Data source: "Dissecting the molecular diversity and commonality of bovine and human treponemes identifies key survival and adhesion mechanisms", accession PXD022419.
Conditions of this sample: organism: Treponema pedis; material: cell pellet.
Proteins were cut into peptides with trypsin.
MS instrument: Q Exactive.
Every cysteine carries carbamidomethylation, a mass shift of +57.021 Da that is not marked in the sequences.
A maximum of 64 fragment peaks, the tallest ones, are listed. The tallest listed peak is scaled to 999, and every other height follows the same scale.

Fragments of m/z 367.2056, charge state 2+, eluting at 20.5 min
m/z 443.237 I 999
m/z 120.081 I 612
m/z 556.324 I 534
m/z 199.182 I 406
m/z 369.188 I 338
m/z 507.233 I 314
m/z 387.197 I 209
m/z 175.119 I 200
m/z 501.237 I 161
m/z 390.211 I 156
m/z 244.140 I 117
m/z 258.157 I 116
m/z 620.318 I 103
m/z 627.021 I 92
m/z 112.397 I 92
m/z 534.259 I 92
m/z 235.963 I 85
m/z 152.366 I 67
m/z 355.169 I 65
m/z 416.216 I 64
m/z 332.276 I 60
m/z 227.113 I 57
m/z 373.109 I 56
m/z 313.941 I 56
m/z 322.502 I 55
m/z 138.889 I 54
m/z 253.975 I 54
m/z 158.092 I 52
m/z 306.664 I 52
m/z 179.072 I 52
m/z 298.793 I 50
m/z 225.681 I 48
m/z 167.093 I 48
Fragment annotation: {"175.119": "y1", "507.233": "y5", "620.318": "y6", "158.092": "y1-NH3", "443.237": "y5-CH4SO", "556.324": "y6-CH4SO", "199.182": "a2"}
Top hit: LIGM[Oxidation]GAR (0.95)
Mods: oxidation on M4
Molecular formula: C30H56N10O9S
Calculated mass: 732.3952 Da
Matched intensity: 47%
Observed mass: 732.397 Da
Order not shown by the fragments: G3-A6